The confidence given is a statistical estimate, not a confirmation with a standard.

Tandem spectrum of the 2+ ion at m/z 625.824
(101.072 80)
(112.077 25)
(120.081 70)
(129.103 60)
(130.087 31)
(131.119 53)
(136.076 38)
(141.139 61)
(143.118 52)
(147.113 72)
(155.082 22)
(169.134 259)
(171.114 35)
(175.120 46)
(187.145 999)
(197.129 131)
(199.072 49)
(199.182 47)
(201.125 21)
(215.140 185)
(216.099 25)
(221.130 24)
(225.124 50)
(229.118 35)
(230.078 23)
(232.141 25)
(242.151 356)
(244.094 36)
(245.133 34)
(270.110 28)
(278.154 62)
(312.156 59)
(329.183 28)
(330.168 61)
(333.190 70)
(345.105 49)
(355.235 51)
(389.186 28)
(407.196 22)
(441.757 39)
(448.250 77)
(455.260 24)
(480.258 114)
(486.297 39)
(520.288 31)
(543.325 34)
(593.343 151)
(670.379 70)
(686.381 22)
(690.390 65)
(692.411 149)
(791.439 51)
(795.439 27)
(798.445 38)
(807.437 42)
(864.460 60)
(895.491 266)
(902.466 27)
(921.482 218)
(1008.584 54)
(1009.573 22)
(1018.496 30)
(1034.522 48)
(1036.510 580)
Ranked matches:
  TLDGGDVLFTGR	99%
Modifications: none; Monoisotopic mass: 1249.6303 Da; Matched intensity: 55%; Backbone bonds with an ion: 10 of 11; Protein: N(G),N(G)-dimethylarginine dimethylaminohydrolase 1 (DDAH1, O94760); Residues: 125-136; Observed mass: 1249.633 Da; Residues whose order the peaks leave open: T1-L2
Fragment ions: {"y1": 175.120, "y2": 232.141, "y3": 333.190, "y4": 480.258, "y5": 593.343, "y6": 692.411, "y7": 807.437, "y8": 864.460, "y9": 921.482, "y10": 1036.510, "b2": 215.140, "b3": 330.168, "y10-H2O": 1018.496, "b2-H2O": 197.129, "b3-H2O": 312.156, "a2": 187.145, "LD-CO internal": 201.125, "LD internal": 229.118, "DGG internal": 230.078, "DGGD internal": 345.105, "imm(F)": 120.081}

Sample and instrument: Source organism: Homo sapiens. Spectra were acquired by HCD fragmentation.